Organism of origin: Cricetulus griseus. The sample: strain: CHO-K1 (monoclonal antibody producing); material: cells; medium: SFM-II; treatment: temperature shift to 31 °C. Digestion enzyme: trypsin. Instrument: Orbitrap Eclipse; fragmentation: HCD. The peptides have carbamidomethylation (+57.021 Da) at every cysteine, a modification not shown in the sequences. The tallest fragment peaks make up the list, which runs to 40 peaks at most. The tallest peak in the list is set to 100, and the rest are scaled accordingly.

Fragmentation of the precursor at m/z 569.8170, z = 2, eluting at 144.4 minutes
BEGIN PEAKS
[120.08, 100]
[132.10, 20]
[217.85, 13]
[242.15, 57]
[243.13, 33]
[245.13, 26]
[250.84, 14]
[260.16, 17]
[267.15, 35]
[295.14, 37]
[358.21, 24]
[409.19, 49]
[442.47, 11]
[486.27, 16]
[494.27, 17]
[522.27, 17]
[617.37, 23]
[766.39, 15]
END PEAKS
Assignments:
120.08 → immonium F
242.15 → y2-18
409.19 → b3
295.14 → b2
267.15 → a2
243.13 → y2-17
245.13 → internal PF
358.21 → internal IPF
617.37 → y5
132.10 → y1
260.16 → y2
522.27 → b4
494.27 → a4
486.27 → internal PFLQ
766.39 → b6
Call: FFNIPFLQL
Assignment confidence: almost certain, 99%
Not ruled out: none
Chemical formula: C59H83N11O12; Theoretical neutral mass: 1137.6223 Da; Error: -2.5 ppm; Share of listed intensity explained: 93%; Bond coverage: 6 of 8; Termini: one end was not made by the enzyme; Order not shown by the fragments: P5-F6